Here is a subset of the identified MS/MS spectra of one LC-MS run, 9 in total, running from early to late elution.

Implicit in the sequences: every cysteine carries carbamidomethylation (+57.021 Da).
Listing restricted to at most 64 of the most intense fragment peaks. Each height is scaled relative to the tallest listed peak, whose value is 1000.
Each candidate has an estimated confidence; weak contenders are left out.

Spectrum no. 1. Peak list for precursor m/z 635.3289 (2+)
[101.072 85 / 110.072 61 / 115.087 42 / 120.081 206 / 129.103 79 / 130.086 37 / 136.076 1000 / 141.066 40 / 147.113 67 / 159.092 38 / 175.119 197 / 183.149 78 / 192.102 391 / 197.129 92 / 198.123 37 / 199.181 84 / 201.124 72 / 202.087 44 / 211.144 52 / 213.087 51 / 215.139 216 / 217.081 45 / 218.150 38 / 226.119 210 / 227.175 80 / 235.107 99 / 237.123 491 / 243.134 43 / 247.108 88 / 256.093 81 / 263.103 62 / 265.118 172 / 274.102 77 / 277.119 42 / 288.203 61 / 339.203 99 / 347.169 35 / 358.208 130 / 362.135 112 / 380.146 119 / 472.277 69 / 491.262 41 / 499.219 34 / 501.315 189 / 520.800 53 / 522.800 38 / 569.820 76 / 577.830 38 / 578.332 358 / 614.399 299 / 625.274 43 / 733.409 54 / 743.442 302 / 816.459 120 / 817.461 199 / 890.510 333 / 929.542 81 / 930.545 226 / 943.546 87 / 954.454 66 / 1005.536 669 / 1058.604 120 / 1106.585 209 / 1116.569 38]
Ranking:
- YTDFEINVLR: firm, 99%
Theoretical neutral mass: 1268.6401 Da | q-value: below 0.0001
What each peak is:
Imm-F	120.081
Imm-Y	136.076
y1+	175.119
internal-EI-CO	215.139
internal-TD	217.081
internal-DF-CO	235.107
a2+	237.123
internal-EI	243.134
b2-H2O+	247.108
internal-DF	263.103
b2+	265.118
internal-FE	277.119
y2+	288.203
b3-H2O+	362.135
b3+	380.146
y4+	501.315
y5+	614.399
y6+	743.442
y7+	890.510
y8+	1005.536
y9+	1106.585
Likely interfering peptide: IPQLGSVIIGDR [z=2] - b2+ 211.144, b3+ 339.203, y3+ 347.169, y8+ 816.459, y9+ 929.542

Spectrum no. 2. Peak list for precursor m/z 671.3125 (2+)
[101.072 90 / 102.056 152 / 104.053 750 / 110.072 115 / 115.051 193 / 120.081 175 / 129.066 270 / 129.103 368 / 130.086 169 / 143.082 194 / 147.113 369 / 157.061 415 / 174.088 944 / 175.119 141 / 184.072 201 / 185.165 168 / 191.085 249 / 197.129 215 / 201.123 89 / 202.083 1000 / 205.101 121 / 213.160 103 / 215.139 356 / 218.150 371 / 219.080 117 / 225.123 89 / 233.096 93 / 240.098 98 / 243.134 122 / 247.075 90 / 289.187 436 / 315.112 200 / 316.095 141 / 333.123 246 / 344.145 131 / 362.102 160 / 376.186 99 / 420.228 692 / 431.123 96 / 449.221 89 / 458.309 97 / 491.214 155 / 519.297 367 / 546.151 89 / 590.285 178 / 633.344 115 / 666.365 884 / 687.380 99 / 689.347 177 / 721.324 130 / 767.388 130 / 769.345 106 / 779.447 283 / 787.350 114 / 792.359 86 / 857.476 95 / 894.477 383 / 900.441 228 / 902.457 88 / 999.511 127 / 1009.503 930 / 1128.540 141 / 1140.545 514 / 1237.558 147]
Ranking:
- NSMDDIFVMAAK: firm, 99%
Theoretical neutral mass: 1340.6105 Da | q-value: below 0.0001
What each peak is:
Imm-M	104.053
Imm-F	120.081
y1-H2O+	129.103
y1-NH3+	130.086
internal-AA	143.082
y1+	147.113
a2+	174.088
b2-H2O+	184.072
internal-SM-CO	191.085
y2-NH3+	201.123
b2+	202.083
y2+	218.150
internal-SM	219.080
internal-MD	247.075
y3+	289.187
b3-H2O+	315.112
b3-NH3+	316.095
b3+	333.123
internal-DDI	344.145
internal-MDD	362.102
internal-DIF	376.186
y4+	420.228
b4-NH3+	431.123
internal-FVMA	449.221
internal-DDIF	491.214
y5+	519.297
b5-NH3+	546.151
y6+	666.365
y7+	779.447
y8+	894.477
y9+	1009.503
y10+	1140.545
Likely interfering peptide: DRVEDATLVLNVGDAVEAK [z=3] - y7+ 689.347, b7+ 787.350, b8+ 900.441, y9+ 902.457, b9+ 999.511

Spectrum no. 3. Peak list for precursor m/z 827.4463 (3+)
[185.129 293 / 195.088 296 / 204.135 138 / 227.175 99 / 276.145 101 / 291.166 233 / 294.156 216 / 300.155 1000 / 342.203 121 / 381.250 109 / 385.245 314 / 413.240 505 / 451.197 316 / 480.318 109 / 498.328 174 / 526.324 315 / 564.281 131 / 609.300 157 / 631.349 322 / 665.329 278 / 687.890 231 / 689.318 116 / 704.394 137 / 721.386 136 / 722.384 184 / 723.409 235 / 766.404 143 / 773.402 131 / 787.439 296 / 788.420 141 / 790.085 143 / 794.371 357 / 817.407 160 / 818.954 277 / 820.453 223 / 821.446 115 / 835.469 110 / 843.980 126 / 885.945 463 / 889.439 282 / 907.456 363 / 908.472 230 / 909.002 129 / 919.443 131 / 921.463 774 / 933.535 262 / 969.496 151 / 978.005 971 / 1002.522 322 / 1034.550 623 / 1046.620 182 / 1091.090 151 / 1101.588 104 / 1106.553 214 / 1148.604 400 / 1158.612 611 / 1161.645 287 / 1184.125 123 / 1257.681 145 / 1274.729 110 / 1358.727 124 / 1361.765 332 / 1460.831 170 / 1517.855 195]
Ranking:
- LADLLLAHREELAQLETLCSGK: firm, 99%
Theoretical neutral mass: 2479.3105 Da | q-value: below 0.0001
What each peak is:
b2+	185.129
y2+	204.135
internal-LL	227.175
y3+	291.166
b3+	300.155
internal-DLL	342.203
a4+	385.245
b4+	413.240
y4+	451.197
a5+	498.328
b5+	526.324
y5+	564.281
b11++	631.349
y6+	665.329
b12++	687.890
b13++	723.409
b14++	787.439
y7+	794.371
y14++	817.407
prec-H2O+++	821.446
b15-NH3++	835.469
b15++	843.980
y15++	885.945
y8-H2O+	889.439
y8+	907.456
y8+ isotope	908.472
y16++	921.463
y17-NH3++	969.496
y17++	978.005
y18++	1034.550
y19++	1091.090
y10+	1106.553
y20++	1148.604
b21-H2O++	1158.612
y21++	1184.125
Likely interfering peptide: HGVSLDIIVTSTGLSR [z=2] - b2+ 195.088, b3+ 294.156, b6+ 609.300, y7+ 721.386, b7+ 722.384, y8+ 820.453, y9+ 933.535, y10+ 1046.620, y11+ 1161.645, y12+ 1274.729, y13+ 1361.765, y14+ 1460.831, y15+ 1517.855

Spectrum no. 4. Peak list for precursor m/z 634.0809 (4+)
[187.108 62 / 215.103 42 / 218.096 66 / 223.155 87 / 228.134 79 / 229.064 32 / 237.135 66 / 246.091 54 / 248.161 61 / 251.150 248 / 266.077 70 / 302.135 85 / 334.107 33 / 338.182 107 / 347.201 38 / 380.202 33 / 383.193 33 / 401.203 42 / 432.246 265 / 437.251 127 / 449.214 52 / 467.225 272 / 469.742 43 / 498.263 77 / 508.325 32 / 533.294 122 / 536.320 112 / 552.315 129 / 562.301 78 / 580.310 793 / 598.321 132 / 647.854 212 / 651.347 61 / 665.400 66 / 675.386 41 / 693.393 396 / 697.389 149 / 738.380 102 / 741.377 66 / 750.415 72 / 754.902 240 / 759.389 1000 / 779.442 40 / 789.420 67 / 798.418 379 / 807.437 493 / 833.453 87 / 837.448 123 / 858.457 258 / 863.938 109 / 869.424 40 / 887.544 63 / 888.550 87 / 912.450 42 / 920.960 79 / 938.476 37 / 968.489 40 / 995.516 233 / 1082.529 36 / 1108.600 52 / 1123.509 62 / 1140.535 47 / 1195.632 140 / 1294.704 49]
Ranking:
- HLSELLNMSDVVSLHVPETPSTK: firm, 99%
Theoretical neutral mass: 2532.2894 Da | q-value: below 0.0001
What each peak is:
internal-VS	187.108
internal-DV	215.103
internal-NM-CO	218.096
a2+	223.155
internal-LN	228.134
internal-HV	237.135
internal-NM	246.091
y2+	248.161
b2+	251.150
internal-SDV	302.135
internal-MSD	334.107
b3+	338.182
b6++	347.201
y7++	380.202
internal-SDVV	401.203
y4+	432.246
internal-VSLH	437.251
b4-H2O+	449.214
b4+	467.225
b8++	469.742
y9++	498.263
y5+	533.294
a5+	552.315
b5-H2O+	562.301
b5+	580.310
y11++	598.321
y12++	647.854
a6+	665.400
b6-H2O+	675.386
b6+	693.393
y13++	697.389
y7-H2O+	741.377
y14++	754.902
y7+	759.389
a7+	779.442
b7-H2O+	789.420
y15++	798.418
b7+	807.437
y8+	858.457
y16++	863.938
y17-NH3++	912.450
y17++	920.960
b8+	938.476
y18-H2O++	968.489
y9+	995.516
y10+	1108.600
b10-NH3+	1123.509
b10+	1140.535
y11+	1195.632
y12+	1294.704

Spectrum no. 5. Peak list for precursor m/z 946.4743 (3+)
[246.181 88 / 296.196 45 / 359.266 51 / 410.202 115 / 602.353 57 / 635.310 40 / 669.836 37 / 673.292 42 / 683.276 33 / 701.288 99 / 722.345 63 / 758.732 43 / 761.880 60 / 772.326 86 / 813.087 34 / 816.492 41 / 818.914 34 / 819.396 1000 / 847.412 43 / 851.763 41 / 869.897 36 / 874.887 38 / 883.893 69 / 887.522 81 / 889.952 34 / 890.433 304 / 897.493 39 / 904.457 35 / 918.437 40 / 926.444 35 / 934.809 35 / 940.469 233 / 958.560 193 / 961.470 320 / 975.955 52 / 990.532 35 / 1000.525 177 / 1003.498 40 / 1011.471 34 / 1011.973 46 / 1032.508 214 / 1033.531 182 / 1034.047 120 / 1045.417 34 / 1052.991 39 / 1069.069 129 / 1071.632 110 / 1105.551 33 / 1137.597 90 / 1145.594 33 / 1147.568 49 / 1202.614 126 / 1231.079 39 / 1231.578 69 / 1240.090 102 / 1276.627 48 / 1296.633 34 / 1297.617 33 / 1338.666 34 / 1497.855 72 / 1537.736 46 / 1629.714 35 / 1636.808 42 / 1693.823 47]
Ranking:
- EGVDYHASADLTGQANHLAATIGADIVK: good, 90%
Theoretical neutral mass: 2836.3992 Da | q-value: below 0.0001
What each peak is:
y2+	246.181
y3+	359.266
y6+	602.353
a6+	673.292
b6-H2O+	683.276
b6+	701.288
b7+	772.326
y8+	816.492
b17-H2O++	874.887
b17++	883.893
y9+	887.522
y10+	958.560
b19++	975.955
b20++	1011.471
b20++ isotope	1011.973
b10+	1045.417
b21-H2O++	1052.991
y22++	1069.069
y11+	1071.632
y23++	1137.597
b25-H2O++	1231.079
b25-NH3++	1231.578
b25++	1240.090
y25++	1276.627
b26++	1296.633
b16+	1629.714

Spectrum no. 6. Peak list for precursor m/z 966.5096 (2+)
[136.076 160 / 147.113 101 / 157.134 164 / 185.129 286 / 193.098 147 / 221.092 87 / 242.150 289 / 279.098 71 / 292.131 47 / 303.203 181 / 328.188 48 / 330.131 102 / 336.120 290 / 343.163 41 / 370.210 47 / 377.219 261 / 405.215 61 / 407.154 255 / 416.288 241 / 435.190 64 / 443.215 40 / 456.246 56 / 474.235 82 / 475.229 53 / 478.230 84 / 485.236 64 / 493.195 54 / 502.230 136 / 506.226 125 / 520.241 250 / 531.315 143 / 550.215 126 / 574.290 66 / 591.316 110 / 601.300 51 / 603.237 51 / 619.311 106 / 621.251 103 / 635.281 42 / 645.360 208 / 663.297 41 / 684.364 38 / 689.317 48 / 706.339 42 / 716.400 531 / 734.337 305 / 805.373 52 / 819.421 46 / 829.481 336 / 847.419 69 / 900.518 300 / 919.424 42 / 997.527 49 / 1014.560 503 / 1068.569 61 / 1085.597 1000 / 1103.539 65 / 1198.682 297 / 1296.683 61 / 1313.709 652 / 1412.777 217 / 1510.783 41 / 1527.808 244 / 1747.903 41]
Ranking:
- LAGYDVDIANAIANDLGVK: firm, 99%
Theoretical neutral mass: 1931.0000 Da | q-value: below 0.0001
What each peak is:
Imm-Y	136.076
y1+	147.113
a2+	157.134
b2+	185.129
internal-GY-CO	193.098
internal-GY	221.092
b3+	242.150
internal-YD	279.098
internal-AGY	292.131
y3+	303.203
internal-VDI	328.188
internal-DVD	330.131
internal-GYD	336.120
internal-NDL	343.163
internal-IANA	370.210
a4+	377.219
b4+	405.215
internal-AGYD	407.154
y4+	416.288
internal-GYDV	435.190
internal-DVDI	443.215
internal-YDVD	493.195
b5-H2O+	502.230
b5+	520.241
y5+	531.315
a6+	591.316
b6-H2O+	601.300
b6+	619.311
y6+	645.360
a7+	706.339
y7+	716.400
b7+	734.337
a8+	819.421
y8+	829.481
b8+	847.419
y9+	900.518
y10-NH3+	997.527
y10+	1014.560
y11-NH3+	1068.569
y11+	1085.597
b11+	1103.539
y12+	1198.682
y13-NH3+	1296.683
y13+	1313.709
y14+	1412.777
y15-NH3+	1510.783
y15+	1527.808
y17+	1747.903

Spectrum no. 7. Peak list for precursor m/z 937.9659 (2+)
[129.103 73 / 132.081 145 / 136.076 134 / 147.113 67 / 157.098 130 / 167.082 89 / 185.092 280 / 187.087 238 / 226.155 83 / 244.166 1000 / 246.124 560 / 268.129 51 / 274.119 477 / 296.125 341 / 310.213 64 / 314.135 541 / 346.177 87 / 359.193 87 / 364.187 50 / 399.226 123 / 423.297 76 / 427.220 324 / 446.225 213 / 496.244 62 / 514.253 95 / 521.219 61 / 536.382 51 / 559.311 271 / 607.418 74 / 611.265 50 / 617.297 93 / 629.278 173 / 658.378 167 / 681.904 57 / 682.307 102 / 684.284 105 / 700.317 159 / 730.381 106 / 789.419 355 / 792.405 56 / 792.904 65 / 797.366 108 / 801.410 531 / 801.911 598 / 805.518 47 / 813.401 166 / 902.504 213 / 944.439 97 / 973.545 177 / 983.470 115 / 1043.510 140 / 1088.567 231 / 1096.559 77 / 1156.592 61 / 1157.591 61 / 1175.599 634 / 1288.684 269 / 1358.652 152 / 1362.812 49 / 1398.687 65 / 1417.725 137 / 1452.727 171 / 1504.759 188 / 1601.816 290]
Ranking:
- SWPSELSDAIMVISDPK: firm, 99%
Theoretical neutral mass: 1873.9132 Da | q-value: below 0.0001
What each peak is:
y1-H2O+	129.103
y1+	147.113
internal-PS-CO	157.098
internal-PS-H2O	167.082
internal-PS	185.092
y2-H2O+	226.155
y2+	244.166
a2+	246.124
b2+	274.119
internal-PSE-H2O	296.125
internal-PSE	314.135
y3+	359.193
internal-PSEL	427.220
y4+	446.225
internal-PSELS	514.253
y5+	559.311
internal-PSELSD	629.278
y6+	658.378
y7+	789.419
y15-H2O++	792.405
y15-H2O++ isotope	792.904
y15++	801.410
y15++ isotope	801.911
y8+	902.504
y9+	973.545
y10+	1088.567
y11-H2O+	1157.591
y11+	1175.599
y12+	1288.684
y13+	1417.725
y14+	1504.759
y15+	1601.816
Likely interfering peptide: LPVLIAPTIASTNAPTSALSVIYSDDGK [z=3] - b3+ 310.213, b4+ 423.297, y5+ 521.219, b5+ 536.382, b6+ 607.418, y6+ 684.284, y7+ 797.366, b8+ 805.518, y9+ 983.470, y10+ 1096.559, b14+ 1362.812, y14+ 1452.727

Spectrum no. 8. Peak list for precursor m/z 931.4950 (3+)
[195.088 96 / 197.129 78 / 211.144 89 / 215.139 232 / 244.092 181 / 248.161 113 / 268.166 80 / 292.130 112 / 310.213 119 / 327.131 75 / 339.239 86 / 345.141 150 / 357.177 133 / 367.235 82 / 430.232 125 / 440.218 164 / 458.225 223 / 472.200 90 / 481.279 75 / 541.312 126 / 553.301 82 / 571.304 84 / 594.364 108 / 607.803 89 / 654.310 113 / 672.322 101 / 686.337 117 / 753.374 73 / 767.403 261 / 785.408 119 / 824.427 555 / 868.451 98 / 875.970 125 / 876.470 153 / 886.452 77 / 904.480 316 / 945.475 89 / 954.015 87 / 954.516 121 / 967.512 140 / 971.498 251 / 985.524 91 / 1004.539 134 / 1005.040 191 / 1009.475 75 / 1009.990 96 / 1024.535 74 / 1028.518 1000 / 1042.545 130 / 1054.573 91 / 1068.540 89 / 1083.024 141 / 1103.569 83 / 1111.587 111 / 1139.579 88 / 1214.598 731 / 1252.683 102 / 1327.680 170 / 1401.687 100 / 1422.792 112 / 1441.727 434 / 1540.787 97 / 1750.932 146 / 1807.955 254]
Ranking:
- LTDGALDVTVGPLVNLWGFGPEGHVTK: firm, 99%
Theoretical neutral mass: 2791.4545 Da | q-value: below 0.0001
What each peak is:
internal-GH	195.088
b2-H2O+	197.129
internal-PL	211.144
b2+	215.139
internal-DGA	244.092
y2+	248.161
internal-GPL	268.166
internal-PLV	310.213
internal-TDGA	345.141
internal-DGAL	357.177
internal-VGPL	367.235
a5+	430.232
b5-H2O+	440.218
b5+	458.225
y5+	541.312
b6-H2O+	553.301
b6+	571.304
y11++	607.803
b7+	686.337
y7+	767.403
b8+	785.408
y8+	824.427
b9-H2O+	868.451
y16++	875.970
y16++ isotope	876.470
b9+	886.452
y17++	904.480
y18++	954.015
y18++ isotope	954.516
b10-H2O+	967.512
y9+	971.498
b10+	985.524
y19++	1004.539
y19++ isotope	1005.040
b11-H2O+	1024.535
y10+	1028.518
b11+	1042.545
y21++	1111.587
y11+	1214.598
b13+	1252.683
y12+	1327.680
y13+	1441.727
y14+	1540.787
y16+	1750.932
y17+	1807.955

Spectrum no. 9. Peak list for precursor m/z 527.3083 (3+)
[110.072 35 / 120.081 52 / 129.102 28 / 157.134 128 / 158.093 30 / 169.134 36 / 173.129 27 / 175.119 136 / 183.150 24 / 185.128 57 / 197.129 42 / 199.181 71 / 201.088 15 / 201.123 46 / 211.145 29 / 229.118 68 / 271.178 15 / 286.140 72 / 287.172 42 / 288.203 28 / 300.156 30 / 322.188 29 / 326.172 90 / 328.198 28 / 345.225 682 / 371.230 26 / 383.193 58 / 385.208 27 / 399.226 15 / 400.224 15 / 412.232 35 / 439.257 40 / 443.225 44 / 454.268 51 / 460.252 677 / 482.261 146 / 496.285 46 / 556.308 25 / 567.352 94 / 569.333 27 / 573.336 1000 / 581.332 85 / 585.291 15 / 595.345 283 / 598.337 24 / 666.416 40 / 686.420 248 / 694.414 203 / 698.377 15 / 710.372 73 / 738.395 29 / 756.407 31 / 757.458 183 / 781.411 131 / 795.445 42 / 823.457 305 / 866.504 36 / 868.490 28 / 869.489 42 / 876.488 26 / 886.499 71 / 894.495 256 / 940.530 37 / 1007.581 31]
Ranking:
- LPVEGVVEAIIDGIR: firm, 99%
Theoretical neutral mass: 1578.8981 Da | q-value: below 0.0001
What each peak is:
internal-AI-CO	157.134
y1-NH3+	158.093
internal-PV-CO	169.134
y1+	175.119
a2+	183.150
internal-AI	185.128
internal-PV	197.129
internal-EA	201.088
internal-VE-CO	201.123
b2+	211.145
internal-VE	229.118
y2-NH3+	271.178
internal-VEG	286.140
y5++	287.172
y2+	288.203
internal-VEA	300.156
internal-PVE	326.172
y3-NH3+	328.198
y3+	345.225
internal-PVEG	383.193
internal-VEGV	385.208
internal-VVEA	399.226
b4+	439.257
y4-NH3+	443.225
y4+	460.252
internal-PVEGV	482.261
y5-NH3+	556.308
a6+	567.352
y5+	573.336
internal-PVEGVV	581.332
b6+	595.345
a7+	666.416
y6+	686.420
b7+	694.414
y7+	757.458
b8+	823.457
a9+	866.504
y8-H2O+	868.490
b9-H2O+	876.488
y8+	886.499
b9+	894.495
b10+	1007.581

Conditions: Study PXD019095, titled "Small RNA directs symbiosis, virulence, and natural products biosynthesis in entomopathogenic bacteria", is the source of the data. The sample was prepared from Photorhabdus laumondii. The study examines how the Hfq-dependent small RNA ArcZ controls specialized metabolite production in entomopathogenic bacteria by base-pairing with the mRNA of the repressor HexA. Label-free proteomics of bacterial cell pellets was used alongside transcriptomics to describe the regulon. Protease: trypsin. The peptides were measured on Q Exactive.